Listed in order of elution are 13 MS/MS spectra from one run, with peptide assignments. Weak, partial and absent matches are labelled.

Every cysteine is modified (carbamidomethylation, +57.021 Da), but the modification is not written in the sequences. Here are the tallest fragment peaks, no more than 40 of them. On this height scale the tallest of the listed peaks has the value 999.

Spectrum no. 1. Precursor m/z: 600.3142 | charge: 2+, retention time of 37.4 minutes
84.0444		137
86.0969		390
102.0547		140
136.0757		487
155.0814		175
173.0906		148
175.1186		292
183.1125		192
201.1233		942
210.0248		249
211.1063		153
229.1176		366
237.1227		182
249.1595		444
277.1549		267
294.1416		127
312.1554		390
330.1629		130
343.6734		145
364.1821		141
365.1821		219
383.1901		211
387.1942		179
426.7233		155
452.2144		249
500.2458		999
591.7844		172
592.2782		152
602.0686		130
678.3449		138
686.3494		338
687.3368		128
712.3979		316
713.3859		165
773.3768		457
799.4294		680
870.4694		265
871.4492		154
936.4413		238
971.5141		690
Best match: EVTASLVGAD[Dehydrated]AGK - very weak, 35%; or none of these - moderate, 65%
Precursor neutral mass: 1198.614 Da
Peaks accounted for: imm(E-H2O) (84.0444); imm(L/I) (86.0969); a1 (102.0547); TA-H2O internal (155.0814); TA internal (173.0906); a2 (201.1233); b2-H2O (211.1063); b2 (229.1176); b3-H2O (312.1554); b3 (330.1629); b4-H2O (383.1901); y6 (500.2458); y8 (712.3979); y9 (799.4294); y10 (870.4694); y11 (971.5141)

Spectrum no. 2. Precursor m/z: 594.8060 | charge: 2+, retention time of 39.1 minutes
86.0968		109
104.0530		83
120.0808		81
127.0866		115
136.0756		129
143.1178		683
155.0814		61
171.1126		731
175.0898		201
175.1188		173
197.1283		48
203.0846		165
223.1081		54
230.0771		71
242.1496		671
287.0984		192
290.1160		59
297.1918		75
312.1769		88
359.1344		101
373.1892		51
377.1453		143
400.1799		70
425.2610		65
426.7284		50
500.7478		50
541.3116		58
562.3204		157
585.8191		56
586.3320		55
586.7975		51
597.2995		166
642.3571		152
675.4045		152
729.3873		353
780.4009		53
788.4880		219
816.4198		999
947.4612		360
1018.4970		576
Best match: AVAMSSTD[Dehydrated]GLVR - moderate, 80%; or none of these - very weak, 20%
Precursor neutral mass: 1187.597 Da
Peaks accounted for: imm(L/I) (86.0968); imm(M) (104.0530); a2 (143.1178); b2 (171.1126); AM-CO internal (175.0898); y1 (175.1188); AM internal (203.0846); b3 (242.1496); AMS internal (290.1160); b4 (373.1892); AMSS internal (377.1453); y10-H2O^2+ (500.7478); y5 (541.3116); y6 (642.3571); y7 (729.3873); y8 (816.4198); y9 (947.4612); y10 (1018.4970)

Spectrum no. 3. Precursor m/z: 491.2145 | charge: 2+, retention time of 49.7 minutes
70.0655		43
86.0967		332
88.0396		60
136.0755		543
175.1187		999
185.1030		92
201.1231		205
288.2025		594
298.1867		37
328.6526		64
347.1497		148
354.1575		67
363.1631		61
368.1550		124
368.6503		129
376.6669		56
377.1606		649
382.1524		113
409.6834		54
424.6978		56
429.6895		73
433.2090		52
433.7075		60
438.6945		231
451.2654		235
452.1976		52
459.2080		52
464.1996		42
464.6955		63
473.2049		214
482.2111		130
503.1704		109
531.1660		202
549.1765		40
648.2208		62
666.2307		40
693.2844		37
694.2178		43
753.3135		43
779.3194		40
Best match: DLDYYLR and an aluminium ion in place of three protons (+23.958 Da), position not fixed by the fragments - strong, 90%
Precursor neutral mass: 980.414 Da
Peaks accounted for: imm(L/I) (86.0967); a1 (88.0396); imm(Y) (136.0755); y1 (175.1187); a2 (201.1231); y2 (288.2025); y5-H2O^2+ (368.1550); y5-NH3^2+ (368.6503); y5^2+ (377.1606); y6-H2O^2+ (424.6978); y3 (451.2654); precursor-H2O^2+ (482.2111); a4 (503.1704); b4 (531.1660); y5 (753.3135)

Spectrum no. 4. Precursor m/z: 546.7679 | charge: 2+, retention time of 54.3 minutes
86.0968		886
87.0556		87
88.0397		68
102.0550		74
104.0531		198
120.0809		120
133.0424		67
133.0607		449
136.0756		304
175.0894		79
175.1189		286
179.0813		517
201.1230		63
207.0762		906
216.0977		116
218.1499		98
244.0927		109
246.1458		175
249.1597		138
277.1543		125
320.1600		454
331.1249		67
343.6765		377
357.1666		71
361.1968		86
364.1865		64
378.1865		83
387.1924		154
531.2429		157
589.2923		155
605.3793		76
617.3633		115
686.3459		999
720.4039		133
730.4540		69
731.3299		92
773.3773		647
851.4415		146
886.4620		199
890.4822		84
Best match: [Carbamyl]-YLSPGELDR - strong, 85%; or none of these - very weak, 15%
Calculated mass: 1091.5247 Da
Bond coverage: 5 of 8
Precursor neutral mass: 1091.521 Da
Peaks accounted for: imm(L/I) (86.0968); imm(D) (88.0397); imm(E) (102.0550); imm(Y) (136.0756); y1 (175.1189); a1 (179.0813); LS internal (201.1230); b1 (207.0762); b2 (320.1600); y6^2+ (343.6765); y7-H2O^2+ (378.1865); y7^2+ (387.1924); y5 (589.2923); y6 (686.3459); y7 (773.3773); y8 (886.4620)

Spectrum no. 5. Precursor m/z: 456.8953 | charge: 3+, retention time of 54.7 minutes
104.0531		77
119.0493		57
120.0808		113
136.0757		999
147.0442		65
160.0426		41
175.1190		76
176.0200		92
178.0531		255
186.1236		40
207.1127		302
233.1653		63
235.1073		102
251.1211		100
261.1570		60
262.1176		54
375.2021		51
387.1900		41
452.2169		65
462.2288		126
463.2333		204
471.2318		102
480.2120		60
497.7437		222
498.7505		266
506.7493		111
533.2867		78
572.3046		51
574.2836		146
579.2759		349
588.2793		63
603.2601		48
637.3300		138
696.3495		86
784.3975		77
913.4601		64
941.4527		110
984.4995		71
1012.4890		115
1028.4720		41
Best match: no reliable match
Precursor neutral mass: 1367.664 Da

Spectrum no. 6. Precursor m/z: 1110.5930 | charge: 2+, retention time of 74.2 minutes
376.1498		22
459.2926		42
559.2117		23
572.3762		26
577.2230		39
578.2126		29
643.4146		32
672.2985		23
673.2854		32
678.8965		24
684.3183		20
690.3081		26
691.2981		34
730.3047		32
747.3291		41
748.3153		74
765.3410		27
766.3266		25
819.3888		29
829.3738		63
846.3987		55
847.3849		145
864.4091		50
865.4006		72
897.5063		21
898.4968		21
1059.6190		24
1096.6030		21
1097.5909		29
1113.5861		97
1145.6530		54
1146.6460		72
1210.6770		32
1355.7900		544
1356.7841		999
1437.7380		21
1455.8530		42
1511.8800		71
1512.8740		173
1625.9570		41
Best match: ETYNSLGVPISSTVQ[Deamidated]AIQAIK - strong, 85%; or none of these - very weak, 15%
Calculated mass: 2219.1685 Da
Bond coverage: 9 of 20
Precursor neutral mass: 2219.171 Da
Peaks accounted for: b3-H2O (376.1498); y4 (459.2926); y5 (572.3762); b5-H2O (577.2230); b5-NH3 (578.2126); y6 (643.4146); y13^2+ (678.8965); b6-H2O (690.3081); b6-NH3 (691.2981); b7-H2O (747.3291); b7-NH3 (748.3153); b7 (765.3410); b8-H2O (846.3987); b8-NH3 (847.3849); b8 (864.4091); y10 (1059.6190); y11 (1146.6460); y13 (1356.7841); y14 (1455.8530); y15 (1512.8740); y16 (1625.9570)

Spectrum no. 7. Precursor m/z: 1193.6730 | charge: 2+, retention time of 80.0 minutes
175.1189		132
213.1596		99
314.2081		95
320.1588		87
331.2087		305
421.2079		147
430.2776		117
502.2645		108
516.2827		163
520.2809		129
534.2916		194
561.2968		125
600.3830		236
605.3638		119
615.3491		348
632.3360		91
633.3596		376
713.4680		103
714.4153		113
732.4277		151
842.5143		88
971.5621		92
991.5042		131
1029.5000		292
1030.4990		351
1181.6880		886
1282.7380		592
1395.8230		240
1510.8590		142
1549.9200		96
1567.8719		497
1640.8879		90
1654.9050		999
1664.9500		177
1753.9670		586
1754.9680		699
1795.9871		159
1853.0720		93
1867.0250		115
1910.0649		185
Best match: no reliable match
Precursor neutral mass: 2385.331 Da

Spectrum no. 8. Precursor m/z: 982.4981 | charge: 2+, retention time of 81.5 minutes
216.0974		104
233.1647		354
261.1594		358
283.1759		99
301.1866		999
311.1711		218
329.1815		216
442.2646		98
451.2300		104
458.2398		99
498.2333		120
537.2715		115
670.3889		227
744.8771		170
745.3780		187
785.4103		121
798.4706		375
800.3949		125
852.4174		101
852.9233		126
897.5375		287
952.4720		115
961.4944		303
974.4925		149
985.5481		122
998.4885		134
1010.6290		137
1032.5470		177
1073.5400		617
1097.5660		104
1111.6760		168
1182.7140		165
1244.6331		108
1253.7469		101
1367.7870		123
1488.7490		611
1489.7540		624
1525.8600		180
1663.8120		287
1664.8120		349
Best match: FLSQPFFVAEVFTGAPGK with a sodium ion in place of a proton (+21.982 Da) (unlocalised) - weak, 40%; or none of these - weak, 60%
Precursor neutral mass: 1962.982 Da
Peaks accounted for: a2 (233.1647); b2 (261.1594); y3-H2O (283.1759); y3 (301.1866); LSQ-H2O internal (311.1711); LSQ internal (329.1815); b4-H2O (458.2398); y14^2+ (744.8771); y14^2+ iso1 (745.3780); y15-NH3^2+ (800.3949); y16^2+ (852.4174); y16^2+ iso1 (852.9233); y10 (998.4885); y11 (1097.5660); y12 (1244.6331); y14 (1488.7490); y14 iso1 (1489.7540); b15 (1663.8120); b15 iso1 (1664.8120)

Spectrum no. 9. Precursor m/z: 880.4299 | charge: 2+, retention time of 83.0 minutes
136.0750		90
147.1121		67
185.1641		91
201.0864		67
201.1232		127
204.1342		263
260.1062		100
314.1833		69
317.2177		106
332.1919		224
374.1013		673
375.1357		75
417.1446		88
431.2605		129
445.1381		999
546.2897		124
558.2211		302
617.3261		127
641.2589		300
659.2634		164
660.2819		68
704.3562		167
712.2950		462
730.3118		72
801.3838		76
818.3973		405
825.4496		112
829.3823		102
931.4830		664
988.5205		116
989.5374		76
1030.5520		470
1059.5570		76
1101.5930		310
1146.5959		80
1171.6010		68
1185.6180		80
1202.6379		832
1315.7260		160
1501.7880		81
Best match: M[Oxidation]Q[Ammonia-loss]DAITAVINSADVQGK - strong, 90%
Calculated mass: 1758.8458 Da
Bond coverage: 15 of 16
Precursor neutral mass: 1758.845 Da
Peaks accounted for: y1 (147.1121); y2 (204.1342); y3-H2O (314.1833); y3 (332.1919); b3 (374.1013); a4 (417.1446); y4 (431.2605); b4 (445.1381); y5 (546.2897); b5 (558.2211); y6 (617.3261); b6-H2O (641.2589); b6 (659.2634); y7 (704.3562); b7-H2O (712.2950); b7 (730.3118); y8-NH3 (801.3838); y8 (818.3973); b8 (829.3823); y9 (931.4830); y10 (1030.5520); y11 (1101.5930); y12-NH3 (1185.6180); y12 (1202.6379); y13 (1315.7260); y15 (1501.7880)

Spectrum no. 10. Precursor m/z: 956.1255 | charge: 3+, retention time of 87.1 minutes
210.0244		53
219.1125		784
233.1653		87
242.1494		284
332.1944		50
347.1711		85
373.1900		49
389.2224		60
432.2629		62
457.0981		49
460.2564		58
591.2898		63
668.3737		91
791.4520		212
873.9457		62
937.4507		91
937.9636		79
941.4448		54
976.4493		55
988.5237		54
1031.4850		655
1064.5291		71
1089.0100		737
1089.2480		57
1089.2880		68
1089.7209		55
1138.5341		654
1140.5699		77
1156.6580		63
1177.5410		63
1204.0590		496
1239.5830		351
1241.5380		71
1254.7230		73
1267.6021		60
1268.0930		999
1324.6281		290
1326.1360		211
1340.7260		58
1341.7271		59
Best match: AFIGAMVN[Deamidated]GMEYLQTFGEDTVPYRR - strong, 90%
Calculated mass: 2865.3466 Da
Bond coverage: 9 of 24
Precursor neutral mass: 2865.355 Da
Peaks accounted for: b2 (219.1125); LQ internal (242.1494); b3 (332.1944); IGAM internal (373.1900); b4 (389.2224); a5 (432.2629); b5 (460.2564); b6 (591.2898); y6 (791.4520); y15^2+ (937.4507); y17^2+ (1031.4850); y18^2+ (1089.0100); y19^2+ (1138.5341); y20^2+ (1204.0590); y21^2+ (1239.5830); y22^2+ (1268.0930); y23^2+ (1324.6281)

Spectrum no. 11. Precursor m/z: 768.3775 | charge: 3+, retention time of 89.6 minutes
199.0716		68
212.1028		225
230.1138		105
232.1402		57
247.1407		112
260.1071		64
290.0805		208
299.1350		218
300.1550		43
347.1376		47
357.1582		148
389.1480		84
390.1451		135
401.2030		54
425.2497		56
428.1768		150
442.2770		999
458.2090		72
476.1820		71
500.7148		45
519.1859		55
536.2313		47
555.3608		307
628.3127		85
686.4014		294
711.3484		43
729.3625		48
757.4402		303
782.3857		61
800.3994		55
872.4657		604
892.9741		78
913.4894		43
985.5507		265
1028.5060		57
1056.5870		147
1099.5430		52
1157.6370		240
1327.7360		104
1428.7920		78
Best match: [Carbamyl]-SVCEPMQTGITAIDAMIPIGR - strong, 90%
Calculated mass: 2302.1120 Da
Bond coverage: 14 of 20
Precursor neutral mass: 2302.111 Da
Peaks accounted for: b2-H2O (212.1028); b2 (230.1138); y2 (232.1402); VC internal (260.1071); CE internal (290.0805); AID internal (300.1550); PMQ internal (357.1582); VCE internal (389.1480); b3 (390.1451); TAID internal (401.2030); y4-NH3 (425.2497); y4 (442.2770); PMQT internal (458.2090); b4 (519.1859); y5 (555.3608); PMQTGI internal (628.3127); y6 (686.4014); y7 (757.4402); y8 (872.4657); y17^2+ (892.9741); y9 (985.5507); y19-H2O^2+ (1028.5060); y10 (1056.5870); y11 (1157.6370); y13 (1327.7360); y14 (1428.7920)

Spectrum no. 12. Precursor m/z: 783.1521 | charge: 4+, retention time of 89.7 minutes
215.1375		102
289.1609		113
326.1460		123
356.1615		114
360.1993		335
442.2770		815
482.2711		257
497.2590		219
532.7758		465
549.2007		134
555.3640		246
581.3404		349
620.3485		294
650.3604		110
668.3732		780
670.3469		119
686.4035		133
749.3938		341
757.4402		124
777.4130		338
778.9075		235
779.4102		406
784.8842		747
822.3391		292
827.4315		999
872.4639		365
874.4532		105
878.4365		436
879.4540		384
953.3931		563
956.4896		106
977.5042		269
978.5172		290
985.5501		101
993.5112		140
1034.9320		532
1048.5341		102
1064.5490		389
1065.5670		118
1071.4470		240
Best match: ELMTDLGITLATSEPPPVNTAVEEFIANR isolated at M+1 - strong, 90%
Calculated mass: 3127.5747 Da
Bond coverage: 9 of 28
Precursor neutral mass: 3128.579 Da (M+1 peak)
Peaks accounted for: a2 (215.1375); y2 (289.1609); b3-H2O (356.1615); y3 (360.1993); y5 (620.3485); y6 (749.3938); y14^2+ (778.9075); y14^2+ iso1 (779.4102); y15^2+ (827.4315); y7 (878.4365); y8 (977.5042); y9 (1048.5341)

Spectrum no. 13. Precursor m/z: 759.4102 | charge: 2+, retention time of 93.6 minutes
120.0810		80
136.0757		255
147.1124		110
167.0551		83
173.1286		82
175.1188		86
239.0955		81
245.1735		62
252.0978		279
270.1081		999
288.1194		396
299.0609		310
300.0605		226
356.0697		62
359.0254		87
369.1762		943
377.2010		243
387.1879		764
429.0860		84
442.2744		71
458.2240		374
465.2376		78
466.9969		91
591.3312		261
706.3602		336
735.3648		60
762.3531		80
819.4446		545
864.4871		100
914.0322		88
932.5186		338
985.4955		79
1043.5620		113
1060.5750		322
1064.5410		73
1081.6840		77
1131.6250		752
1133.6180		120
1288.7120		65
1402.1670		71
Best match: [Formyl]-ASTVAQIIDTLTEK - strong, 85%; or none of these - very weak, 15%
Calculated mass: 1516.7985 Da
Bond coverage: 9 of 13
Precursor neutral mass: 1516.806 Da
Peaks accounted for: y1 (147.1124); b3-H2O (270.1081); b3 (288.1194); b4-H2O (369.1762); y3 (377.2010); b4 (387.1879); b5 (458.2240); y5 (591.3312); y6 (706.3602); y7 (819.4446); y8 (932.5186); y9-NH3 (1043.5620); y9 (1060.5750); y10 (1131.6250)

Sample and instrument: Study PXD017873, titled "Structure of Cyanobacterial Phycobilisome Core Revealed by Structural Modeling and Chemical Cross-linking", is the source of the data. Species: Synechocystis sp. PCC 6803 substr. GT-S. Enzyme used for proteolysis: trypsin. Data were collected on Q Exactive HF.